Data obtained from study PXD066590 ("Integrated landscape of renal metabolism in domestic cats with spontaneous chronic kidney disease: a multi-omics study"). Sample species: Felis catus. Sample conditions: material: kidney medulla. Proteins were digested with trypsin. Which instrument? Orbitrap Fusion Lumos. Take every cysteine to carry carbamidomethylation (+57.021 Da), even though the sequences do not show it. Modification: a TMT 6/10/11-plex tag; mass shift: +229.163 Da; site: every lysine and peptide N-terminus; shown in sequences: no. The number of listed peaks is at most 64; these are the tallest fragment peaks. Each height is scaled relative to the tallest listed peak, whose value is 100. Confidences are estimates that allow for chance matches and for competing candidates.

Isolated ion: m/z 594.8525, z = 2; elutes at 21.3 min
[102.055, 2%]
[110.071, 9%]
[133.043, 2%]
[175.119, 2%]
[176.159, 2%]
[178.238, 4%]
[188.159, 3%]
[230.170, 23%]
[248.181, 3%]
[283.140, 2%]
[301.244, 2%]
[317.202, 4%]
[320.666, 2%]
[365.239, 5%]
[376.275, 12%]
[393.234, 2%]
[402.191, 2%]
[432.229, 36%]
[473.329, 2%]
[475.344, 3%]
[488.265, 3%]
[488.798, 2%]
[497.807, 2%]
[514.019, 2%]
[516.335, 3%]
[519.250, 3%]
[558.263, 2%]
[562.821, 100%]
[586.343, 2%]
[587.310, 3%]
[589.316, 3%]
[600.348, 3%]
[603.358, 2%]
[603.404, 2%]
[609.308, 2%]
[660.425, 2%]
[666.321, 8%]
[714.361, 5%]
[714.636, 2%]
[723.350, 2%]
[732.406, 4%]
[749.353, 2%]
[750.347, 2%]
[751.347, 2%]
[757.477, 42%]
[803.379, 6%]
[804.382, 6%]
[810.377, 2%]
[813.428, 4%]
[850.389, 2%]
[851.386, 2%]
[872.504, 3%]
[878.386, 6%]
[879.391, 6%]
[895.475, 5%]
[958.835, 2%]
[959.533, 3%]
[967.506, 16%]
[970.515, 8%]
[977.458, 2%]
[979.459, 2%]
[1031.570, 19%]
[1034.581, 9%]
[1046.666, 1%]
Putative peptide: SDPGQVK
Estimated probability: 0.99
Other candidates: none found
PTMs: only the fixed ones
Theoretical neutral mass: 1187.6916 Da
Error: -1.0 ppm
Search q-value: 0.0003
Residues whose order the peaks leave open: none
Ion assignments: 376.275 y1; 475.344 y2; 603.404 y3; 660.425 y4; 757.477 y5; 872.504 y6; 317.202 b1; 432.229 b2; 714.361 b5; 813.428 b6; 586.343 precursor-NH3(2+); 283.140 internal PGQ; 230.170 cleaved tag
Probably co-isolated: GSNTCEVHFENTR, charge 3, m/z 593.95; its peaks: 175.119 y1; 488.265 b3; 519.250 y4; 589.316 b4; 666.321 y5; 803.379 y6; 878.386 b6; 977.458 b7